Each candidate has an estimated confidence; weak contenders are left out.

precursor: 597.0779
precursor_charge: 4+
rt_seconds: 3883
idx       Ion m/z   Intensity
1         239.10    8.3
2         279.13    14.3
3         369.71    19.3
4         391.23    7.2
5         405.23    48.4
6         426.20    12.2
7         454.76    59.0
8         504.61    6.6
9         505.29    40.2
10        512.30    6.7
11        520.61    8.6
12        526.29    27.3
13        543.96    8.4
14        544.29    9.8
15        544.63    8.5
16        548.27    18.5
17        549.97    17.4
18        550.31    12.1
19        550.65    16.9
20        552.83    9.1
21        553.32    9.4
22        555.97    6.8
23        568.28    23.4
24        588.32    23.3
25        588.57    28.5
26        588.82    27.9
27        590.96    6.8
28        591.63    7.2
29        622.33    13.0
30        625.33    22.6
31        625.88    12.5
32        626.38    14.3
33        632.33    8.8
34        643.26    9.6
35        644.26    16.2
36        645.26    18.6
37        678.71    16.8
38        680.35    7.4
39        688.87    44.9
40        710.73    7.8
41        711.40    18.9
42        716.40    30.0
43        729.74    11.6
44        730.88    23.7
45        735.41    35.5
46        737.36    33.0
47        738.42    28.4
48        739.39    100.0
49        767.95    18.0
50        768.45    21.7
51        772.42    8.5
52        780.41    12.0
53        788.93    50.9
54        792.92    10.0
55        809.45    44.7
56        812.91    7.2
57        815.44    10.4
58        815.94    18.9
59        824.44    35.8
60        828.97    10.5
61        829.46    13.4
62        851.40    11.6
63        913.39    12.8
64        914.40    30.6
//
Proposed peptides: {"NPKGDILAVTIKGNLNDNRLGY": "99%"}
Mods: none | Molecular formula: C104H173N31O33 | Calculated monoisotopic mass: 2384.2812 Da | Precursor error: +0.5 ppm | Bonds covered: 14 of 21 | Neutral mass: 2384.282 Da
Fragment annotation: [(239.10, "y2"), (622.33, "y5"), (737.36, "y6"), (851.40, "y7"), (426.20, "y7++"), (568.28, "y10++"), (632.33, "y11++"), (688.87, "y12++"), (739.39, "y13++"), (788.93, "y14++"), (526.29, "y14+++"), (824.44, "y15++"), (549.97, "y15+++"), (625.33, "b6"), (738.42, "b7"), (369.71, "b7++"), (809.45, "b8"), (405.23, "b8++"), (454.76, "b9++"), (505.29, "b10++"), (625.88, "b12++"), (711.40, "b14++"), (767.95, "b15++"), (512.30, "b15+++"), (678.71, "b19+++"), (716.40, "b20+++"), (735.41, "b21+++"), (680.35, "y12-NH3++"), (730.88, "y13-NH3++"), (780.41, "y14-NH3++"), (815.44, "y15-H2O++"), (815.94, "y15-NH3++"), (552.83, "b11-H2O++"), (553.32, "b11-NH3++"), (626.38, "b12++ isotope"), (768.45, "b15++ isotope")]

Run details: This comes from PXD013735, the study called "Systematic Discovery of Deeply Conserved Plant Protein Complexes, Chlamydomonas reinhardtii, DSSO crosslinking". The material is from Chlamydomonas reinhardtii. Recorded for this sample: run type: fraction series; strain: UTEX 90; material: whole-cell native extract; treatment: DSSO crosslinking (0.5 mM, 1 hour); extract: size exclusion chromatography fraction of native extract; fraction: SEC fraction 14. Cleaved with chymotrypsin. MS instrument: Orbitrap Fusion Lumos | fragmentation: CID.